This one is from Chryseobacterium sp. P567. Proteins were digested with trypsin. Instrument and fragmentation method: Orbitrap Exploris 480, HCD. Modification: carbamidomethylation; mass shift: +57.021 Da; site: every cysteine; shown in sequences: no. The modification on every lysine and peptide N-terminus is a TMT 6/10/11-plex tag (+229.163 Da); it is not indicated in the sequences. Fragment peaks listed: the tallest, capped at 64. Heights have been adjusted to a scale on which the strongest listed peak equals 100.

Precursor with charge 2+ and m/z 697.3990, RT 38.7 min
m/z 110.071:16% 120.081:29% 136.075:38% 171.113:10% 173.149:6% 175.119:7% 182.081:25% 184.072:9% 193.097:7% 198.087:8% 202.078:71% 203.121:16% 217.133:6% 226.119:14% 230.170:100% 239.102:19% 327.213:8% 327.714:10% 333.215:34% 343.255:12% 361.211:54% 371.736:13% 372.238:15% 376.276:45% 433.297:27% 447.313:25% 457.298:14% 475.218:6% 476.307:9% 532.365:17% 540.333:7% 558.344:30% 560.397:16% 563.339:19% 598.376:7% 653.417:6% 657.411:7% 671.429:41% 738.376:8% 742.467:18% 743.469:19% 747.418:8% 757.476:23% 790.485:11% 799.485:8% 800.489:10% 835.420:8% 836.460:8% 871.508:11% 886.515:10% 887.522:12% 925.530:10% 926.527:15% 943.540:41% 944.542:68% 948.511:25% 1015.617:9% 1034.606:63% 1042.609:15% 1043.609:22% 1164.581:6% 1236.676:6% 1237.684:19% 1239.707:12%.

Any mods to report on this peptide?
Modifications to report: none.

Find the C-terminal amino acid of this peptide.
Y (tyrosine).

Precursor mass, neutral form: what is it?
1392.783 Da, obtained as 2 × (m/z − 1.00728).

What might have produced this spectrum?
NITIAGSGVLGY (prob. 0.99)

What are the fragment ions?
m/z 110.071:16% [?] 120.081:29% [?] 136.075:38% [immonium Y] 171.113:10% [?] 173.149:6% [?] 175.119:7% [?] 182.081:25% [y1] 184.072:9% [?] 193.097:7% [?] 198.087:8% [?] 202.078:71% [?] 203.121:16% [?] 217.133:6% [?] 226.119:14% [?] 230.170:100% [cleaved tag] 239.102:19% [y2] 327.213:8% [?] 327.714:10% [?] 333.215:34% [?] 343.255:12% [?] 361.211:54% [?] 371.736:13% [?] 372.238:15% [?] 376.276:45% [?] 433.297:27% [?] 447.313:25% [?] 457.298:14% [b2] 475.218:6% [?] 476.307:9% [?] 532.365:17% [?] 540.333:7% [b3-H2O] 558.344:30% [b3] 560.397:16% [?] 563.339:19% [?] 598.376:7% [?] 653.417:6% [b4-H2O] 657.411:7% [?] 671.429:41% [b4] 738.376:8% [?] 742.467:18% [b5] 743.469:19% [?] 747.418:8% [?] 757.476:23% [?] 790.485:11% [?] 799.485:8% [b6] 800.489:10% [?] 835.420:8% [?] 836.460:8% [?] 871.508:11% [?] 886.515:10% [b7] 887.522:12% [?] 925.530:10% [b8-H2O] 926.527:15% [?] 943.540:41% [b8] 944.542:68% [?] 948.511:25% [?] 1015.617:9% [?] 1034.606:63% [?] 1042.609:15% [b9] 1043.609:22% [?] 1164.581:6% [?] 1236.676:6% [?] 1237.684:19% [?] 1239.707:12% [?].